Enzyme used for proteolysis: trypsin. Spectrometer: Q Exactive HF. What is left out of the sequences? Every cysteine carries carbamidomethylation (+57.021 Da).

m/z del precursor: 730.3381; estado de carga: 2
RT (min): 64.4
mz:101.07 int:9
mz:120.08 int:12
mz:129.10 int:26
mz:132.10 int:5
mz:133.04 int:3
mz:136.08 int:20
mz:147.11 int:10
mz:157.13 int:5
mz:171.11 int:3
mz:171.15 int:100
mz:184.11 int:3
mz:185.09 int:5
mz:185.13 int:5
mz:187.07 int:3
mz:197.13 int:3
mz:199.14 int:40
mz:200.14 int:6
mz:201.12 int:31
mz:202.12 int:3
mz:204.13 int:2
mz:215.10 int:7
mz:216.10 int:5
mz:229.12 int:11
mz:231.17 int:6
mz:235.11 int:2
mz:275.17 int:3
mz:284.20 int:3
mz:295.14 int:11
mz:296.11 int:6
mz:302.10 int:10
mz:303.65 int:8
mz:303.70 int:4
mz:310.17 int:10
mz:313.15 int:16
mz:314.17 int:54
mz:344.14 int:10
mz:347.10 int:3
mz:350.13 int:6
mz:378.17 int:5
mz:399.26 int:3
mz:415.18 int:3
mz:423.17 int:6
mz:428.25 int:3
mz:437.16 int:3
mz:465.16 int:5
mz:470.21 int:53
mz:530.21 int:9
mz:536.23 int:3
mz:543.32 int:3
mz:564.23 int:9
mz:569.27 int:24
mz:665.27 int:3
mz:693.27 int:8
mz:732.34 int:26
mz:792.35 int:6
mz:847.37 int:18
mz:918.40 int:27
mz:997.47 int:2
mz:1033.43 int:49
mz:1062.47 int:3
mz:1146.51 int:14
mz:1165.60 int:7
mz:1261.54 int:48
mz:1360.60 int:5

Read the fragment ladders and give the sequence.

For the precursor at m/z 730.3381 in charge state 2+, the neutral mass is 1458.662 Da.

y series, read from the C-terminus, starting from water plus a proton (19.018):
y1 147.11: +128.09 = K
y2 310.17: +163.06 = Y
y3 470.21: +160.04 = C(+57.02)
y4 569.27: +99.06 = V
y5 732.34: +163.07 = Y
y6 847.37: +115.03 = D
y7 918.40: +71.03 = A
y8 1033.43: +115.03 = D
y9 1146.51: +113.08 = L/I
y10 1261.54: +115.03 = D
y11 1360.60: +99.06 = V
Taking the last y ion from MH+ leaves 99.07 = V

b ladder as read from the N-terminus, with a proton (1.007) as the base:
b2 199.14: +198.13 = maybe V + V
b3 314.17: +115.03 = D

Assigned peptide VVDIDADYVCYK, theoretical mass 1458.670 Da. The steps do not tell L from I, so the letters chosen there are not shown by the ladders.

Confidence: probable, 90%
Explained peaks:
ion	m/z
y1-H2O	129.10
imm C(cam)	133.04
imm Y	136.08
y1	147.11
a2	171.15
DA internal	187.07
b2	199.14
DI-CO internal	201.12
VD internal	215.10
DI internal	229.12
DAD internal	302.10
y2	310.17
b3	314.17
DID internal	344.14
ADY internal	350.13
DYV internal	378.17
y6-H2O(2+)	415.18
YVC internal	423.17
DADY internal	465.16
y3	470.21
y4	569.27
y5	732.34
y6	847.37
y7	918.40
y8	1033.43
y9	1146.51
y10	1261.54
y11	1360.60